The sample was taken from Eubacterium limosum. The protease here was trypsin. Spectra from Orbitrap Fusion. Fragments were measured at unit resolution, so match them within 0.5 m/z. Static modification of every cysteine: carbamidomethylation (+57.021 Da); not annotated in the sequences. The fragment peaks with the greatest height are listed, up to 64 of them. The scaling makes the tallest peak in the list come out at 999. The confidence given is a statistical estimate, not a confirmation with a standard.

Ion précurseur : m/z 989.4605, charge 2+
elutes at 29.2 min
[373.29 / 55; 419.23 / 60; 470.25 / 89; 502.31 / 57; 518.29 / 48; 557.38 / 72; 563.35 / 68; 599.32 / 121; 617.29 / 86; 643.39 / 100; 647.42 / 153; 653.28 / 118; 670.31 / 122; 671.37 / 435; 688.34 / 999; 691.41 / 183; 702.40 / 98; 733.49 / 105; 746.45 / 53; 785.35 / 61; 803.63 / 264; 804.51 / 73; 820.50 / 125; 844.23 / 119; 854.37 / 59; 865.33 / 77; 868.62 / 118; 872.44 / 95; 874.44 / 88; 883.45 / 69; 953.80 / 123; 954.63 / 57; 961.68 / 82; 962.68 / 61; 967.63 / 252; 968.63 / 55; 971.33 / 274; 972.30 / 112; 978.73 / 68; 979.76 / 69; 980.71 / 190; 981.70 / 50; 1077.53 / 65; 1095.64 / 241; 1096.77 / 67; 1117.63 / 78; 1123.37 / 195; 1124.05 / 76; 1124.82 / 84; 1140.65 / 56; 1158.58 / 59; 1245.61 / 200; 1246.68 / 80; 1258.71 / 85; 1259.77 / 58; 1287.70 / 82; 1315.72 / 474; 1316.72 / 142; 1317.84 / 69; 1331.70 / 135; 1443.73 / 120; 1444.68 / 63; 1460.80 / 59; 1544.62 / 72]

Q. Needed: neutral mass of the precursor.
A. The calculation (m/z − 1.00728) × 2 returns 1976.906 Da.

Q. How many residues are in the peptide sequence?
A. Number of residues: 17.

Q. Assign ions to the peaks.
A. [(563.35, "y5"), (691.41, "y7 +GA"), (820.50, "y8 +E"), (967.63, "y9 +F"), (1095.64, "y10 +Q"), (1258.71, "y11 +Y"), (1315.72, "y12 +G"), (1443.73, "y13 +Q"), (868.62, "y15^2+ +EY"), (883.45, "b7"), (1158.58, "b9 +QF"), (1287.70, "b10 +E"), (1544.62, "b13 +GAE"), (1077.53, "y10-18"), (518.29, "b4-17"), (702.40, "b6-18"), (865.33, "b7-18"), (1140.65, "b9-18"), (980.71, "parent-18^2+"), (968.63, "y9 13C"), (1096.77, "y10 13C"), (1259.77, "y11 13C"), (1316.72, "y12 13C"), (1444.68, "y13 13C")]

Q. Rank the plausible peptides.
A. ELEYQGYQFEGAESSIK - 99%

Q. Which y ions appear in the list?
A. y5, y7, y8, y9, y10, y11, y12, y13 and y15.

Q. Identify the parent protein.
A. Citramalate synthase (B2M23_20195, A0AAC9QX62), residues 366 to 382 (shared; other genes: 2).

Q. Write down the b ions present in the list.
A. b7, b9, b10 and b13.